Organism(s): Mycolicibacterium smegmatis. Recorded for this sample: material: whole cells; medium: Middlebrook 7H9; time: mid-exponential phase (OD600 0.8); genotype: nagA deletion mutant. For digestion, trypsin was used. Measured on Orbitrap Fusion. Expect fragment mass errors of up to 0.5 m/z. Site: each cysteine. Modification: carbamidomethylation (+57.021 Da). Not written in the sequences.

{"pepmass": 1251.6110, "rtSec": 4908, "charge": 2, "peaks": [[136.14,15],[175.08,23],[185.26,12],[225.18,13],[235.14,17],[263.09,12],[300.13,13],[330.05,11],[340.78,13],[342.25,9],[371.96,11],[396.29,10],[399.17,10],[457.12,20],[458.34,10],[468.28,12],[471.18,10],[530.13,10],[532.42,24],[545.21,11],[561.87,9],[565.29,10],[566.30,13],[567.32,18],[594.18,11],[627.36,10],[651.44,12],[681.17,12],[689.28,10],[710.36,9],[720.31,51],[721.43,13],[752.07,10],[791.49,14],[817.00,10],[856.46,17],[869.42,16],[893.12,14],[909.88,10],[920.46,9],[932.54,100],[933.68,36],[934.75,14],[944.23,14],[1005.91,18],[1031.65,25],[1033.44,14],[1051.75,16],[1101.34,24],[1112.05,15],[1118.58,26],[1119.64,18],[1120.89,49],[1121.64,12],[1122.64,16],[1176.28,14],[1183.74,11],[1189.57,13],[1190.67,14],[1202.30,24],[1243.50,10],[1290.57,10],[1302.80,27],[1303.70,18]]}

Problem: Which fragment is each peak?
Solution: 136.14 [imm. Y], 175.08 [y1], 235.14 [a2], 263.09 [b2], 342.25 [b3-H2O], 457.12 [b4-H2O], 532.42 [y4], 720.31 [y6], 721.43 [y6 iso1], 752.07 [y14^2], 856.46 [b7], 932.54 [y8], 933.68 [y8 iso1], 1031.65 [y9], 1101.34 [b10], 1118.58 [y10], 1119.64 [y10 iso1], 1120.89 [y21^2], 1189.57 [y11], 1202.30 [y22^2], 1302.80 [y12], 1303.70 [y12 iso1]

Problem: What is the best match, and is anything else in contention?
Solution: VYPDEDHSGTVLASVPDSTPFLR (high, 99%)

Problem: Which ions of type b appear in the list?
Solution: b2, b7 and b10.

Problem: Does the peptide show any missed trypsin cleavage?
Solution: Zero missed sites.